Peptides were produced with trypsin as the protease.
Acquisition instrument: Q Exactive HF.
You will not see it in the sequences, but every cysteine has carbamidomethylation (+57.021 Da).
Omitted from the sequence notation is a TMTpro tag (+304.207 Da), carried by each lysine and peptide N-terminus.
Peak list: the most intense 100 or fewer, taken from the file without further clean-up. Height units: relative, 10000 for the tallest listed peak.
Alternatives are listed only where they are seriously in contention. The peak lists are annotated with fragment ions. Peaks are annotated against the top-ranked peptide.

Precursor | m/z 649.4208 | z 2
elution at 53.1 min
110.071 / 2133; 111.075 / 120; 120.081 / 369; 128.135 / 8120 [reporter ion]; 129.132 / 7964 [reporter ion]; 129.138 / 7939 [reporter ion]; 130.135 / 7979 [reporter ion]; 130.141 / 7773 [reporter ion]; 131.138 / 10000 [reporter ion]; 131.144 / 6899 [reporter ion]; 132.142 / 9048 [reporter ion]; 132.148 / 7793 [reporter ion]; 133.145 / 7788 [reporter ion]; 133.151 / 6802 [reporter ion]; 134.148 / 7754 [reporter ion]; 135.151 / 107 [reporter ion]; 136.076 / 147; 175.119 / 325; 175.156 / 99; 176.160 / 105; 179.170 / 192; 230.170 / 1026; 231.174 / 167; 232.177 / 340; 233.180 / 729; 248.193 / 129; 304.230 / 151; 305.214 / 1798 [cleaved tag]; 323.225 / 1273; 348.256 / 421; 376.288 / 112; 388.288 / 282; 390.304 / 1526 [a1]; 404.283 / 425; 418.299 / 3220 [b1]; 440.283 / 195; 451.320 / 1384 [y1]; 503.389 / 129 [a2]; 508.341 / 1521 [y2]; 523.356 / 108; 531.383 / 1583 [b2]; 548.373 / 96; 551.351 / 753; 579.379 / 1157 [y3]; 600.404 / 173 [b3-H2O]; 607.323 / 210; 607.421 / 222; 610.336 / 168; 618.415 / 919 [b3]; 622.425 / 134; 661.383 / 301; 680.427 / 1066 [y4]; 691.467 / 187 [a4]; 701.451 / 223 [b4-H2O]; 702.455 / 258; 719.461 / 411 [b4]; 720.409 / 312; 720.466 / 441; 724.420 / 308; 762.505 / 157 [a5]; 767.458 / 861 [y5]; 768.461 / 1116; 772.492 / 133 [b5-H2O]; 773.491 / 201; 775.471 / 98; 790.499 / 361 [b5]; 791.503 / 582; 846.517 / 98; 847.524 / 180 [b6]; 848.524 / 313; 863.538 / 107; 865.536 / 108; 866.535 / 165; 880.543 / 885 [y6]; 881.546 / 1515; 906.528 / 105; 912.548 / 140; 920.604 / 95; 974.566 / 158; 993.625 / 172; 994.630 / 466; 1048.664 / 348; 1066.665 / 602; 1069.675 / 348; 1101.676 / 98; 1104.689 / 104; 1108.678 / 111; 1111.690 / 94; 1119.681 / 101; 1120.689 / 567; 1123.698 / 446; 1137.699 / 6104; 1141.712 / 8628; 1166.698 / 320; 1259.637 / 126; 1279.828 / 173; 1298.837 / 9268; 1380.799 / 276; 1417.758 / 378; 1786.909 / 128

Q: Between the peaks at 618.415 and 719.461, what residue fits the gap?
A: The spacing of 101.046 matches threonine (T), whose residue mass is 101.048.

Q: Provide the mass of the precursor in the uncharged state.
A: (m/z − 1.00728) × 2 = 1296.827 Da.

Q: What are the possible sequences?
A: ILSTAGK (99%)

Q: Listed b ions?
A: b1, b2, b3, b4, b5 and b6.

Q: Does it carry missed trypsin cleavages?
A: None present.